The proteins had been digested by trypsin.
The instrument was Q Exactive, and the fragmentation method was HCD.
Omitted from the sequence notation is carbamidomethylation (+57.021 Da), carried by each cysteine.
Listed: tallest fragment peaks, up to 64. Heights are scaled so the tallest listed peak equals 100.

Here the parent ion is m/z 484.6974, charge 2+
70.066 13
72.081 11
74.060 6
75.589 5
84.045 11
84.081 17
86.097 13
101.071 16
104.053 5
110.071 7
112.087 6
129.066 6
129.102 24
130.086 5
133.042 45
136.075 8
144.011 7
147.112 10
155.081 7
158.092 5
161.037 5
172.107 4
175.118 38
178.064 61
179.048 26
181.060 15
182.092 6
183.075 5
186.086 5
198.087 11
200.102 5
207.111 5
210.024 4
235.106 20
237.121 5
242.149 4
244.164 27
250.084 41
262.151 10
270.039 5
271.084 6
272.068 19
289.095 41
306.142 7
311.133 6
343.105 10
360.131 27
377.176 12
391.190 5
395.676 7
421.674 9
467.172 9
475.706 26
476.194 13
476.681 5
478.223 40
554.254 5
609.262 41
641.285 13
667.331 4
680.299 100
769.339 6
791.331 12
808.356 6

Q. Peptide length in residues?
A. It has 8 residues.

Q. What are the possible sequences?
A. CQAMTSDR
ID confidence: confident, 99%
Competing matches: n/a

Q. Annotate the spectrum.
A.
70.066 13 ?
72.081 11 ?
74.060 6 T immonium
75.589 5 ?
84.045 11 Q-NH3 immonium
84.081 17 ?
86.097 13 ?
101.071 16 Q immonium
104.053 5 M immonium
110.071 7 ?
112.087 6 R-NH3 immonium
129.066 6 ?
129.102 24 ?
130.086 5 ?
133.042 45 a1
136.075 8 ?
144.011 7 ?
147.112 10 ?
155.081 7 ?
158.092 5 y1-NH3
161.037 5 ?
172.107 4 int(QA-CO)
175.118 38 y1
178.064 61 ?
179.048 26 ?
181.060 15 ?
182.092 6 ?
183.075 5 ?
186.086 5 ?
198.087 11 ?
200.102 5 int(QA)
207.111 5 ?
210.024 4 ?
235.106 20 ?
237.121 5 ?
242.149 4 ?
244.164 27 ?
250.084 41 ?
262.151 10 ?
270.039 5 ?
271.084 6 b2-H2O
272.068 19 b2-NH3
289.095 41 b2
306.142 7 ?
311.133 6 ?
343.105 10 b3-NH3
360.131 27 b3
377.176 12 y3
391.190 5 ?
395.676 7 y7-H2O++
421.674 9 ?
467.172 9 ?
475.706 26 ?
476.194 13 ?
476.681 5 ?
478.223 40 y4
554.254 5 ?
609.262 41 y5
641.285 13 ?
667.331 4 ?
680.299 100 y6
769.339 6 ?
791.331 12 y7-NH3
808.356 6 y7